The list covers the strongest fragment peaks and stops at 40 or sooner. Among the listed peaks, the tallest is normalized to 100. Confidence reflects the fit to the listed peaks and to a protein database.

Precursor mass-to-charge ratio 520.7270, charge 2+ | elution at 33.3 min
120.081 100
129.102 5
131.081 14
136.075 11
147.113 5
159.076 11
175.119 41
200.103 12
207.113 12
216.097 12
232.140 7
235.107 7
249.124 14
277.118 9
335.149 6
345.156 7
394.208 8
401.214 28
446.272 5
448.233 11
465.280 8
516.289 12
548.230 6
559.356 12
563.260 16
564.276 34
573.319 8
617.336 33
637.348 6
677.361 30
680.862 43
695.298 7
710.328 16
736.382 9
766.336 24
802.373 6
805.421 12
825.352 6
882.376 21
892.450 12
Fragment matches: 175.119 is y1, 335.149 is y2, 448.233 is y3, 563.260 is y4, 710.328 is y5, 825.352 is y6, 882.376 is y7, 159.076 is b2, 216.097 is b3, 131.081 is a2, 120.081 is imm(F)
Top candidate: GTGDFDLC(+57.02)R [0.99]
Formula: C42H65N13O16S; Monoisotopic mass: 1039.4393 Da; Precursor error: +0.1 ppm; Bonds covered: 7 of 8; Species: Homo sapiens; Precursor neutral mass: 1039.439 Da; Residues whose order the peaks leave open: G1-T2
Probable co-eluting peptide: FSQLYPER, charge 2, m/z 520.26; its peaks: 235.107 is b2, 401.214 is y3, 564.276 is y4, 677.361 is y5, 805.421 is y6, 892.450 is y7

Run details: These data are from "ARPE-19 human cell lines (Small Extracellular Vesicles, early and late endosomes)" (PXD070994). In terms of species, the sample is from Homo sapiens. Fractions in SDS/DTT were cleaned with 8 M urea on filter columns, reduced and alkylated, then trypsin-digested overnight. Nano-LC on in-house C18 columns with a 113 min gradient, positive-mode top-15 DDA HCD on an Orbitrap; label-free. Sample details: strain: ARPE-19; material: late endosomes; genotype: wild type. Cleaved with trypsin. Source instrument: Q Exactive HF.